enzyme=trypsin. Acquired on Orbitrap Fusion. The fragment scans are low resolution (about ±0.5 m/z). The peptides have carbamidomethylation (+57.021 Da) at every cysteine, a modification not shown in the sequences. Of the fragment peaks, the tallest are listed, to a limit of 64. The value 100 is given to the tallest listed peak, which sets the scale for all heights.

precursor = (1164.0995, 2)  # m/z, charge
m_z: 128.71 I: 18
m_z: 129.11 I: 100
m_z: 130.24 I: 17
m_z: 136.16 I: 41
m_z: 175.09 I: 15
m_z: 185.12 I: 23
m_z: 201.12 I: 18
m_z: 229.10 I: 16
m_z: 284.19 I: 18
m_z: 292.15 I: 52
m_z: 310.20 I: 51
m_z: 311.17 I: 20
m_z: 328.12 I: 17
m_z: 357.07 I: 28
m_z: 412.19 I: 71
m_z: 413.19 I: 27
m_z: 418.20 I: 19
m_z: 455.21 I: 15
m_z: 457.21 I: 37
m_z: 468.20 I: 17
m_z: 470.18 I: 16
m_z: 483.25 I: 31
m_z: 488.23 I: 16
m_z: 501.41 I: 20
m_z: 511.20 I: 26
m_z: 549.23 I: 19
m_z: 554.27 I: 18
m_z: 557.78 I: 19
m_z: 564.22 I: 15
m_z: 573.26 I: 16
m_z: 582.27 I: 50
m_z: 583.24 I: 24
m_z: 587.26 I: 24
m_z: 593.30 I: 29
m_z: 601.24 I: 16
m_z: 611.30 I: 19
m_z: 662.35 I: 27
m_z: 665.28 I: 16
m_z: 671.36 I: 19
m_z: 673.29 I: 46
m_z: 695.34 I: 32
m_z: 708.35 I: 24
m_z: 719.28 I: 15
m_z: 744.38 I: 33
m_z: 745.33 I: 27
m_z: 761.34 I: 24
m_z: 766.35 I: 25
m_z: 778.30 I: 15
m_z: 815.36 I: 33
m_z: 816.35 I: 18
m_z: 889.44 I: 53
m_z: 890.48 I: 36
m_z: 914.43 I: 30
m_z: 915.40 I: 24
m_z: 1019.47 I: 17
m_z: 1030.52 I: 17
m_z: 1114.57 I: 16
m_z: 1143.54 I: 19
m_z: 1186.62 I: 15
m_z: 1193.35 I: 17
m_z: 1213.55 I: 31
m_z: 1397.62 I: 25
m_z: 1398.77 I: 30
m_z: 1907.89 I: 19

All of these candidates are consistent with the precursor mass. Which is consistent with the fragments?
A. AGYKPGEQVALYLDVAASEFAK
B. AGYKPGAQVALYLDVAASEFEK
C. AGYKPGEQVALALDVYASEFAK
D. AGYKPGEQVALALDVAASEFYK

Answer: D (AGYKPGEQVALALDVAASEFYK).

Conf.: confident, 99%
Ions assigned: 310.20 -> y2, 457.21 -> y3, 673.29 -> y5, 744.38 -> y6, 815.36 -> y7, 914.43 -> y8, 1213.55 -> y11, 1397.62 -> y13, 1907.89 -> y18, 292.15 -> b3, 1114.57 -> b11, 557.78 -> b11++, 593.30 -> b12++, 129.11 -> b2 or y1-H2O, 136.16 -> imm Y, 816.35 -> y7 isotope